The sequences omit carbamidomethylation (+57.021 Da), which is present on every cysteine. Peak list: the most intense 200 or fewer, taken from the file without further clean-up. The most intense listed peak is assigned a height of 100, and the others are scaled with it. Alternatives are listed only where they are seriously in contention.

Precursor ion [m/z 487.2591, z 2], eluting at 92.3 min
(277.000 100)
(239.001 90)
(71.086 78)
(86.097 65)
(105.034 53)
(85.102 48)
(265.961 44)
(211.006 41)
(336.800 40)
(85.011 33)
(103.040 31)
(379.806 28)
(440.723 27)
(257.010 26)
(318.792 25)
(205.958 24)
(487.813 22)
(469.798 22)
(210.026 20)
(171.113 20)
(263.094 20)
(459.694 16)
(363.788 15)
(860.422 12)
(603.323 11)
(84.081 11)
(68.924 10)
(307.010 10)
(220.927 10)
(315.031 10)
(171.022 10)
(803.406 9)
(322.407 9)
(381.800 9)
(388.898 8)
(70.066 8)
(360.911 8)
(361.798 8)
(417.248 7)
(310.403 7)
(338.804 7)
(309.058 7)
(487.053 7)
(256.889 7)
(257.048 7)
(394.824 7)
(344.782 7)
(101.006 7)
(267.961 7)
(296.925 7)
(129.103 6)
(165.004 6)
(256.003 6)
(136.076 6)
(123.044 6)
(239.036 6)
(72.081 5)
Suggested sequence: LGAEWLER, probability 90%
Modified residues: none; Calculated monoisotopic mass: 972.5029 Da; Matched intensity: 11%; Bonds covered: 4 of 7; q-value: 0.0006; Precursor neutral mass: 972.504 Da; Residues the ladder does not order: A3-E4, L6-R8
Fragment assignments:
ion	m/z
imm(L/I)	86.097
b(2)	171.113
y(7)	860.422
y(4)	603.323
y(6)	803.406
y(3)	417.248

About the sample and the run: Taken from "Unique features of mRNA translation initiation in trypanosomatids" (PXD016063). Species in the dataset: Leishmania tarentolae and Trypanosoma cruzi strain CL Brener. Proteins were subjected to digestion with trypsin. Note that the instrument was Q Exactive.